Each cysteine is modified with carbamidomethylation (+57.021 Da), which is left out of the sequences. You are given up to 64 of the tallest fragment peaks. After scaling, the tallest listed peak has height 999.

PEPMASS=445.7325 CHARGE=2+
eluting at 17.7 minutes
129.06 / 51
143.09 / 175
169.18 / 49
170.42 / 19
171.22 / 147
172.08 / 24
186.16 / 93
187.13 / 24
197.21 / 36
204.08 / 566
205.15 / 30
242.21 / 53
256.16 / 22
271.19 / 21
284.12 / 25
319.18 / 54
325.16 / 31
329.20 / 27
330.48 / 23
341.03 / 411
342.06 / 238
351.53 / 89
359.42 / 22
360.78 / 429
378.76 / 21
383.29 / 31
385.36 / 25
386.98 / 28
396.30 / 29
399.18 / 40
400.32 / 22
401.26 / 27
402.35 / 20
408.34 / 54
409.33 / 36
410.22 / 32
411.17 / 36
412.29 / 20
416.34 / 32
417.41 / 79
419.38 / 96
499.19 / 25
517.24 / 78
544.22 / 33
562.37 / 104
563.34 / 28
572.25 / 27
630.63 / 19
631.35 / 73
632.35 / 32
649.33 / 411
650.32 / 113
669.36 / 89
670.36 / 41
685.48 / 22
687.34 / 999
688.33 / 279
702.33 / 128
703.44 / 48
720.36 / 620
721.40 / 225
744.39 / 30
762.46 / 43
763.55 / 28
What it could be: {"GLASDKDGK": "99%"}
Modified residues: none
Theoretical neutral mass: 889.4505 Da
Error: -0.1 ppm
Cleavages seen: 6 of 8
Neutral mass: 889.450 Da
Order taken from the database: G1-L2, D5-K6
Peak annotations:
129.06 / 51 unassigned
143.09 / 175 a2
169.18 / 49 unassigned
170.42 / 19 unassigned
171.22 / 147 b2
172.08 / 24 unassigned
186.16 / 93 y2-H2O
187.13 / 24 unassigned
197.21 / 36 unassigned
204.08 / 566 y2
205.15 / 30 unassigned
242.21 / 53 b3
256.16 / 22 unassigned
271.19 / 21 unassigned
284.12 / 25 unassigned
319.18 / 54 y3
325.16 / 31 unassigned
329.20 / 27 b4
330.48 / 23 unassigned
341.03 / 411 unassigned
342.06 / 238 unassigned
351.53 / 89 unassigned
359.42 / 22 unassigned
360.78 / 429 y7++
378.76 / 21 unassigned
383.29 / 31 unassigned
385.36 / 25 unassigned
386.98 / 28 unassigned
396.30 / 29 unassigned
399.18 / 40 unassigned
400.32 / 22 unassigned
401.26 / 27 unassigned
402.35 / 20 unassigned
408.34 / 54 unassigned
409.33 / 36 unassigned
410.22 / 32 unassigned
411.17 / 36 unassigned
412.29 / 20 unassigned
416.34 / 32 unassigned
417.41 / 79 unassigned
419.38 / 96 unassigned
499.19 / 25 unassigned
517.24 / 78 unassigned
544.22 / 33 unassigned
562.37 / 104 y5
563.34 / 28 y5 M+1
572.25 / 27 b6
630.63 / 19 unassigned
631.35 / 73 y6-H2O
632.35 / 32 unassigned
649.33 / 411 y6
650.32 / 113 y6 M+1
669.36 / 89 b7-H2O
670.36 / 41 unassigned
685.48 / 22 unassigned
687.34 / 999 b7
688.33 / 279 b7 M+1
702.33 / 128 y7-H2O
703.44 / 48 unassigned
720.36 / 620 y7
721.40 / 225 y7 M+1
744.39 / 30 b8
762.46 / 43 unassigned
763.55 / 28 unassigned

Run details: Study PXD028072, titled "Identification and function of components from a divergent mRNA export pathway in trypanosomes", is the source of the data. The sample is from Trypanosoma cruzi Dm28c. Proteins were subjected to digestion with trypsin. The measurements were made on LTQ Orbitrap XL ETD. Fragment m/z values are accurate only to about 0.5.